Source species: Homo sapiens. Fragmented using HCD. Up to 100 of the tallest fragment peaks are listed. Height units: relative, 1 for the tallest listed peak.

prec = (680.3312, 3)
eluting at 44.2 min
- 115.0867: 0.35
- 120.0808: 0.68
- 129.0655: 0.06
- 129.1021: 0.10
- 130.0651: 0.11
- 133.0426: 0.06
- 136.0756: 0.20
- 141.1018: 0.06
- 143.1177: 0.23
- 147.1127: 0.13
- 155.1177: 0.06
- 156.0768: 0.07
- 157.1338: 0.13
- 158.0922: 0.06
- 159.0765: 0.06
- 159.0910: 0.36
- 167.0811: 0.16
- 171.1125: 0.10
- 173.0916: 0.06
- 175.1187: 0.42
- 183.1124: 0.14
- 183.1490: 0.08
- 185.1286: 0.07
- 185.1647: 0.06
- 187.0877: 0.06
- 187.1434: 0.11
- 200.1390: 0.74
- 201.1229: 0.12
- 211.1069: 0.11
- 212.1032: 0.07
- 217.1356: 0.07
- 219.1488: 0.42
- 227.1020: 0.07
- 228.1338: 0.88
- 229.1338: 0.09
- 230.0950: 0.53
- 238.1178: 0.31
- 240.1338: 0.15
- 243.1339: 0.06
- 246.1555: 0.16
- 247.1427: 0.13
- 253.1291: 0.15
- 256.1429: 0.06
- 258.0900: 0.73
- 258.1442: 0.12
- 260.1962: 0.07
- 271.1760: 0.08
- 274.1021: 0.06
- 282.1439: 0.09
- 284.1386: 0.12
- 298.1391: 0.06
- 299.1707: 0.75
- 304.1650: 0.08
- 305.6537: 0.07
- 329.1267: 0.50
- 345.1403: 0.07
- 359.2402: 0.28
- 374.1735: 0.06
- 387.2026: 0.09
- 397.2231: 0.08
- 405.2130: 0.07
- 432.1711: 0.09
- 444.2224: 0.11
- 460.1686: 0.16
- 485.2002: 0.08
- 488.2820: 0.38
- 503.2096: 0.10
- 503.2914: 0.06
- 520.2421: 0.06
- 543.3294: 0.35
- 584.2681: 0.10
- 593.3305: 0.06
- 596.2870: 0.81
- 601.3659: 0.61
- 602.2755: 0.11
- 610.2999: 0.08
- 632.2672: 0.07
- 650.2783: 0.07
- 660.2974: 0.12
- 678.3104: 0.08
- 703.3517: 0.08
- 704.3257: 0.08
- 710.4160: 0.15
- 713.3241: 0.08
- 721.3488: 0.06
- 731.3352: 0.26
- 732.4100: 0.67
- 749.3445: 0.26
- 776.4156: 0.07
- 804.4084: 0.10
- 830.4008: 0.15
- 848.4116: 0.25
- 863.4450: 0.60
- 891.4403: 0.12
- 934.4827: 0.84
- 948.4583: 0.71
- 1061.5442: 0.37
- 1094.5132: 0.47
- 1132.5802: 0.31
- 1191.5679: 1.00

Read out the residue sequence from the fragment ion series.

From precursor m/z 680.3312 and charge 3+, the neutral mass comes to 2037.972 Da.

y ions read from the C-terminal end; the starting point is water plus a proton (19.018):
y1 175.1187: +156.1009 = R
y2 246.1555: +71.0368 = A
y3 359.2402: +113.0847 = L/I
y4 488.2820: +129.0418 = E
y5 601.3659: +113.0839 = L/I
y6 732.4100: +131.0441 = M
y7 863.4450: +131.0350 = M
y8 934.4827: +71.0377 = A
y9 1094.5132: +160.0305 = C(+57.02)
y10 1191.5679: +97.0547 = P
How far from the last y ion to MH+? 847.41 = an unresolved gap

b ladder (N-terminus first), start = proton (1.007):
b2 247.1427: +246.1354 = a gap that fits F + V (order open)
b3 304.1650: +57.0223 = G
b 678.3104: +374.1454 = an unresolved gap
b 749.3445: +71.0341 = A
b 848.4116: +99.0671 = V

That gives <gap 246.1354>G<gap 374.1454>AVPC[+57.0215]AMMLELAR; these steps do not settle the rest. Any L could be I.

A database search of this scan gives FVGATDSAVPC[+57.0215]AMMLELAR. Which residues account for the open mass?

246.1354 Da is FV, whose residues add up to 246.137.
374.1454 Da is ATDS, whose residues add up to 374.144.
Calculated mass 2037.969 Da; observed 2037.972 Da.

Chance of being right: 98%
Assignments: 120.08: immonium F, 129.07: int. GA, 133.04: immonium C(cam), 143.12: int. AV-CO, 157.13: int. LA-CO, 158.09: y1-NH3, 159.08: int. SA, 171.11: int. AV, 173.09: int. AT, 175.12: y1, 185.13: int. LA, 219.15: a2, 228.13: int. VGA, 229.13: b2-H2O, 230.10: int. PC[+57.0215]-CO, 240.13: int. SAV-H2O, 243.13: int. LE, 246.16: y2, 247.14: b2, 258.09: int. PC[+57.0215], 258.14: int. SAV, 274.10: int. DSA, 304.17: b3, 329.13: int. PC[+57.0215]A, 345.14: int. GATD, 359.24: y3, 374.17: int. MLE, 460.17: int. PC[+57.0215]AM, 488.28: y4, 596.29: y10(2+), 601.37: y5, 660.30: b7-H2O, 678.31: b7, 721.35: a8, 731.34: b8-H2O, 732.41: y6, 749.34: b8, 830.40: b9-H2O, 848.41: b9, 863.45: y7, 934.48: y8, 1094.51: y9, 1191.57: y10